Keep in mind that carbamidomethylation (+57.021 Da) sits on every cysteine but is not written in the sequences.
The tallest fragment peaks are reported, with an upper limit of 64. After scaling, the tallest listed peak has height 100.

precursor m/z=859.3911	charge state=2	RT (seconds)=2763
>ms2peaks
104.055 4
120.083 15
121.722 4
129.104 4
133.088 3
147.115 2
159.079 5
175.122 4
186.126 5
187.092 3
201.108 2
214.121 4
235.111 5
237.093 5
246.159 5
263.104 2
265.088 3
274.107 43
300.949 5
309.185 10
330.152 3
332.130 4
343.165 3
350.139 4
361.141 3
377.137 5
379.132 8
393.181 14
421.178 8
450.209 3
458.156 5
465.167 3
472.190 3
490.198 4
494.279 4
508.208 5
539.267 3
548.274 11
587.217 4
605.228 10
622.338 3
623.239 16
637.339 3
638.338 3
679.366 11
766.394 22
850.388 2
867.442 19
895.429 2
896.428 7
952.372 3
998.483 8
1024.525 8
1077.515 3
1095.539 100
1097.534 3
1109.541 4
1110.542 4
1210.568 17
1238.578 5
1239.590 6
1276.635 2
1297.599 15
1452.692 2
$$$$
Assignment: TGDFSDPMTSGGATFAR, 99%
Modified residues: none | Molecular formula: C72H108N20O27S | Precursor mass error: +15.3 ppm | Intensity explained: 73% | Bond coverage: 13 of 16 | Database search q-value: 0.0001 | Measured neutral mass: 1716.768 Da
Peaks accounted for:
| m/z | ion |
|---|---|
| 175.122 | y1 |
| 246.159 | y2 |
| 494.279 | y4 |
| 622.338 | y6 |
| 679.366 | y7 |
| 766.394 | y8 |
| 867.442 | y9 |
| 998.483 | y10 |
| 1095.539 | y11 |
| 548.274 | y11++ |
| 1210.568 | y12 |
| 1297.599 | y13 |
| 159.079 | b2 |
| 274.107 | b3 |
| 421.178 | b4 |
| 508.208 | b5 |
| 623.239 | b6 |
| 539.267 | y11-H2O++ |
| 490.198 | b5-H2O |
| 605.228 | b6-H2O |
| 393.181 | a4 |
| 850.388 | p-H2O++ |
| 235.111 | internal-FS |
| 263.104 | internal-DF |
| 330.152 | internal-PMT |
| 332.130 | internal-DFS-H2O |
| 350.139 | internal-DFS |
| 465.167 | internal-DFSD |
| 104.055 | immonium M |
| 120.083 | immonium F |

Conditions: Sample conditions: material: bacterial cells; medium: meat simulation medium; time: exponential growth phase. Proteolysis was carried out with trypsin. Instrument used: Q Exactive HF-X. Fragmentation used: HCD.